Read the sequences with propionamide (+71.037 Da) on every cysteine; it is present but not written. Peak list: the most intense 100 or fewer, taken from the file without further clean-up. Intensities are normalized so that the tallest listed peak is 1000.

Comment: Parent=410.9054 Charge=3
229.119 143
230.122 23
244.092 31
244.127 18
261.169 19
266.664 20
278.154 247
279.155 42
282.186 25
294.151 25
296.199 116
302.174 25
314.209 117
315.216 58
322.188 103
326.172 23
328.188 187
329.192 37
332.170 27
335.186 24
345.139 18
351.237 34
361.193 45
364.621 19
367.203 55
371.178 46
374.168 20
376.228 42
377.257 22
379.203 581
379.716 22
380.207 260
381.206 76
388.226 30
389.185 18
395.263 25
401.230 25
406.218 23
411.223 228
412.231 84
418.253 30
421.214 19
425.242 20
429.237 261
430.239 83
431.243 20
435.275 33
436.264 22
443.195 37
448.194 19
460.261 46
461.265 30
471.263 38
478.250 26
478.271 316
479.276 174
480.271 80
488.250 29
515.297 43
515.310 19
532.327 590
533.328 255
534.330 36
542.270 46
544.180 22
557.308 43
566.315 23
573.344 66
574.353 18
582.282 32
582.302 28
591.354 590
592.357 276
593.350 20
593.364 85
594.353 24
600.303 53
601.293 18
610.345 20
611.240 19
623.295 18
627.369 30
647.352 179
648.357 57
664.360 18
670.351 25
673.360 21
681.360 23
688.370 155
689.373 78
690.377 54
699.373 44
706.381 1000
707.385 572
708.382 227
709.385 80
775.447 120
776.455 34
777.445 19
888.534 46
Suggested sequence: VENIKDPLFR - 99%
Mods: none
Calculated monoisotopic mass: 1229.6768 Da
Precursor mass error: +14.2 ppm
Matched intensity: 21%
Protein match: Cytoplasmic dynein 1 heavy chain 1 (DYNC1H1, Q14204)
Location: 4402-4411
Precursor neutral mass: 1229.694 Da
Specificity: one end was not made by the enzyme
Order not fixed by the main ion series: F9-R10
Marked peaks: y4 at 532.327 | y4+i at 533.328 | y5 at 647.352 | b2 at 229.119 | y6 at 775.447 | y2 at 322.188 | y5+i at 648.357 | y7 at 888.534 | b6 at 699.373 | y9-18(2+) at 557.308 | y4-17 at 515.297 | y4+2i at 534.330 | y6+i at 776.455 | y3 at 435.275 | y3-17 at 418.253 | y6(2+) at 388.226 | y9(2+) at 566.315 | b6-18 at 681.360 | int(DPL) at 326.172 | b2+i at 230.122 | y6-17(2+) at 379.716 | y7-17(2+) at 436.264 | y4(2+) at 266.664

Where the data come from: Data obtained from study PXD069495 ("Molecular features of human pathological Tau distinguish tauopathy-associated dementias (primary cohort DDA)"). The sample was obtained from Homo sapiens. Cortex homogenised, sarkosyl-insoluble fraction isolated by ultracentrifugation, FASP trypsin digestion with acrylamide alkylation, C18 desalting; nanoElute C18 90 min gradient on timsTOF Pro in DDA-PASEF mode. Experimental condition: material: cerebral cortex; clinical group: Alzheimer disease; extract: sarkosyl-insoluble fraction. Enzyme used for proteolysis: trypsin. Recorded on timsTOF Pro.